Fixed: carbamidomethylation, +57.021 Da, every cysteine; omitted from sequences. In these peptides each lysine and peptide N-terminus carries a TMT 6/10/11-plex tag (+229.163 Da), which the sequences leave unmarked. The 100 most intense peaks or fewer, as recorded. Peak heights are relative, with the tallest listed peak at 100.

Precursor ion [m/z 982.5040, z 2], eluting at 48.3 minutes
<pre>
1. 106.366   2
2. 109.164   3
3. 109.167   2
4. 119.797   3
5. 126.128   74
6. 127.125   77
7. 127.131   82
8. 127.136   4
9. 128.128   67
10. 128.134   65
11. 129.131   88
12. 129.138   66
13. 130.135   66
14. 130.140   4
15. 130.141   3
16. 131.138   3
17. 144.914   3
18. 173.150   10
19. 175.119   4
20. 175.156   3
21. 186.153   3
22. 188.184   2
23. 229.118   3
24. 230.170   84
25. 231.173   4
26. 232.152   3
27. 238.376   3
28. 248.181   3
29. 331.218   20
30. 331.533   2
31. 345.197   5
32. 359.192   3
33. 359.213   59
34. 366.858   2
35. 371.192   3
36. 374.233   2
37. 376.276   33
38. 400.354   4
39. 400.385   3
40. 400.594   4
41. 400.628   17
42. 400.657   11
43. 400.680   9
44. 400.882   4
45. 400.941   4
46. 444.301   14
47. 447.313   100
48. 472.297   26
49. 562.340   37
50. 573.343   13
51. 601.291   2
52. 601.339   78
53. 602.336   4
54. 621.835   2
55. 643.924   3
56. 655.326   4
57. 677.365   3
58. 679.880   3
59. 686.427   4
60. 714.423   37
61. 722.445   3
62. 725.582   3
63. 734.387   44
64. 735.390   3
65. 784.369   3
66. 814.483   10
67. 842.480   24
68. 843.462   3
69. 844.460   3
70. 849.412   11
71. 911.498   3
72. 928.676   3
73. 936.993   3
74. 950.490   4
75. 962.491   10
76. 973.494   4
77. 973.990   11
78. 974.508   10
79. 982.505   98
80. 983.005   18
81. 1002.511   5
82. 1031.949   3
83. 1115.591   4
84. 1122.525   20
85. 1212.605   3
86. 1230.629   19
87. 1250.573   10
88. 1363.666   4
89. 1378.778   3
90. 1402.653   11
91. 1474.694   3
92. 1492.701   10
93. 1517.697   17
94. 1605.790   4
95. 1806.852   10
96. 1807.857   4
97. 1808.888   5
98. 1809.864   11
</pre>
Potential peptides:
  ELELQCLDGDDAK (0.99)
Formula: C77[13C]8H140N18[15N]2O30S
Error: -2.0 ppm
Matched intensity: 88%
Cleavages seen: 12 of 12
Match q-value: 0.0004
Order not shown by the fragments: none
Assignments: 447.313: y2, 982.505: prec^2, 129.131: tag reporter, 230.170: cleaved tag, 127.131: tag reporter, 601.339: b3, 127.125: tag reporter, 126.128: tag reporter, 128.128: tag reporter, 129.138: tag reporter, 130.135: tag reporter, 128.134: tag reporter, 359.213: b1, 734.387: y5, 714.423: b4, 562.340: y3, 376.276: y1, 472.297: b2, 842.480: b5, 1122.525: y8, 331.218: a1, 1230.629: b8, 983.005: prec^2 isotope, 1517.697: b11, 444.301: a2, 573.343: a3, 973.990: prec-17^2, 849.412: y6, 1402.653: b10, 1250.573: y9, 1492.701: y11, 814.483: a5, 962.491: y7, 1002.511: b6, 1363.666: y10, 1115.591: b7, 973.494: prec-18^2, 686.427: a4, 231.173: cleaved tag isotope, 127.136: tag reporter, 1605.790: y12, 130.140: tag reporter, 1212.605: b8-18, 677.365: y4, 1474.694: y11-18, 130.141: tag reporter, 735.390: y5 isotope, 131.138: tag reporter, 229.118: int. LD, 371.192: int. ELQ

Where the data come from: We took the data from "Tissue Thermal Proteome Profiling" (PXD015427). Derived from Rattus norvegicus. The sample was digested using trypsin. The instrument in this experiment was Q Exactive; ions were fragmented by HCD.